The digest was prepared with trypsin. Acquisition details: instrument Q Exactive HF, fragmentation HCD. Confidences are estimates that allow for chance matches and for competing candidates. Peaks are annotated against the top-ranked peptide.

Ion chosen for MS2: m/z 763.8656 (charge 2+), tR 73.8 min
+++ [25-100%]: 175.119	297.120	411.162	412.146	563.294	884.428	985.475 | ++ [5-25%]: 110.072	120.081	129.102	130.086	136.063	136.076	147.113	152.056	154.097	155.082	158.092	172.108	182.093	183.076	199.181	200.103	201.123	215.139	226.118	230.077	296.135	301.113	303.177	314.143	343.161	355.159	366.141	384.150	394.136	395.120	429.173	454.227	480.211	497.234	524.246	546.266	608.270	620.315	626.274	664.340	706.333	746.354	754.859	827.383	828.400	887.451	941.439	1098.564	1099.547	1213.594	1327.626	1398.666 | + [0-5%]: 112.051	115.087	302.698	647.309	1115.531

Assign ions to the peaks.
mz,ion
985.475,y9
884.428,y8
412.146,b4-NH3
563.294,y5
411.162,b4-H2O
297.120,b3-NH3
175.119,y1
1098.564,y10
172.108,a2
136.076,imm Y
200.103,b2
664.340,y6
1327.626,y12
182.093,b2-H2O
754.859,prec-H2O++
230.077,ND internal
429.173,b4
1213.594,y11
183.076,b2-NH3
546.266,y5-NH3
296.135,b3-H2O
301.113,AND internal
303.177,y3
314.143,b3
343.161,NDI internal
1398.666,y13
158.092,y1-NH3
626.274,b6-NH3
215.139,IT internal
524.246,b5-H2O
647.309,y6-NH3

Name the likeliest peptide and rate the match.
QANDITGYTPYGAR (99%)

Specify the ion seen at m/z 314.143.
Peak at m/z 314.143, assigned b3: the first 3 residues (QAN), charge 1+.

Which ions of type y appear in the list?
y1, y3, y5, y6, y8, y9, y10, y11, y12 and y13.

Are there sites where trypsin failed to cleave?
None.

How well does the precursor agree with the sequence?
The computed m/z is 763.8653; the error is therefore +0.3 ppm.